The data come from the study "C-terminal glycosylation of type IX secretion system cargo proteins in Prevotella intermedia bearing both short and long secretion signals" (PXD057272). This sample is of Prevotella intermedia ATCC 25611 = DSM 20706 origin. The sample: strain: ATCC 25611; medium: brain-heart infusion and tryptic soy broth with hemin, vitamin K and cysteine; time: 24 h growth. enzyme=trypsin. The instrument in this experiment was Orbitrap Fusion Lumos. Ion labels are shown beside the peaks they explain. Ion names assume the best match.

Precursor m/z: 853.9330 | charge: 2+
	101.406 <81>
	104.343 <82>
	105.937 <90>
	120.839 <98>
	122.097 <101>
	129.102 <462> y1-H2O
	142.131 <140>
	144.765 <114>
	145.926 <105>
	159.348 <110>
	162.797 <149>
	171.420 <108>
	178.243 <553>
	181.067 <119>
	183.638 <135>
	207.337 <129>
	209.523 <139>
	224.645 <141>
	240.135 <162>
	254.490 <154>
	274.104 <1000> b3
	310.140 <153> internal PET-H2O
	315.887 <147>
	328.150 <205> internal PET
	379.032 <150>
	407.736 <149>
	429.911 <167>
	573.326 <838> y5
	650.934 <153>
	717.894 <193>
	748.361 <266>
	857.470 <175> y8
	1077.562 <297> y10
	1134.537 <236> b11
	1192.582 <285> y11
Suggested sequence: TGDLKDGYNGLPETVK (fairly high, 90%)
PTMs: none | Elemental formula: C74H119N19O27 | Calculated monoisotopic mass: 1705.8523 Da | Precursor mass error: -0.5 ppm | Organism: Prevotella intermedia | Precursor neutral mass: 1705.851 Da